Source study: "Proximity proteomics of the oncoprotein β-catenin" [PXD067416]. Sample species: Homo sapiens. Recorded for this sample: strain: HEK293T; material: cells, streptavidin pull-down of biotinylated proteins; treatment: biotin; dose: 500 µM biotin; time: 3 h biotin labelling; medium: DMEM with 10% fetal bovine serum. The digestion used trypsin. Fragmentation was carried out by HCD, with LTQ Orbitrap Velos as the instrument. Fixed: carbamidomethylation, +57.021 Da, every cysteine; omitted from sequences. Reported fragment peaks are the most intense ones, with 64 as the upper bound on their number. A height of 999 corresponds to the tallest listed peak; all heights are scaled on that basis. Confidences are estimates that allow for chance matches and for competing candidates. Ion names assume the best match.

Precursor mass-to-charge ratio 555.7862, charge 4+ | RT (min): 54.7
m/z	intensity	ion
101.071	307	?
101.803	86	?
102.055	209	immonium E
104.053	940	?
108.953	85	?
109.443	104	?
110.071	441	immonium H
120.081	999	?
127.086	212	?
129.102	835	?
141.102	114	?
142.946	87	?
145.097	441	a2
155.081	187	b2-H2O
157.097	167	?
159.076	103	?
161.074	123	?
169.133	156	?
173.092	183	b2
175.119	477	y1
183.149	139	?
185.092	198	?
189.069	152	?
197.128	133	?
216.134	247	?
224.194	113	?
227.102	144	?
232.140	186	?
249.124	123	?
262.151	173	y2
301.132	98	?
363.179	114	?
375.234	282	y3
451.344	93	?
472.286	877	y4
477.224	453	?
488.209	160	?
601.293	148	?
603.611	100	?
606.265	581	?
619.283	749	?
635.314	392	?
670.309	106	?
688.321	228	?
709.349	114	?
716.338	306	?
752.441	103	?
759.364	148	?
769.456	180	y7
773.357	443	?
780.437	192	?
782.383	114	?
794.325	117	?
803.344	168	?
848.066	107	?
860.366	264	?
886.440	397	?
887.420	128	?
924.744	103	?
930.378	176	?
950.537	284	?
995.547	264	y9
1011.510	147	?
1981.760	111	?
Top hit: TASKNSAADLEHPEPSLPLSR, probable, 90%
Mods: none
Calculated mass: 2219.1182 Da
Explained intensity: 23%
Bonds covered: 7 of 20
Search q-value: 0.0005
Protein: Msx2-interacting protein (SPEN, Q96T58)
Protein positions: 1878-1898
Species: Homo sapiens
Neutral mass: 2219.116 Da
Order taken from the database: T1-A2, S3-H12, P13-E14, P15-L17
Apparently also in the isolation window: VGERQPLLGPPESMR/3 at m/z 555.96, with b2 157.097, y5 619.283, y6 716.338, y7 773.357, b7 780.437, y8 886.440, b9 950.537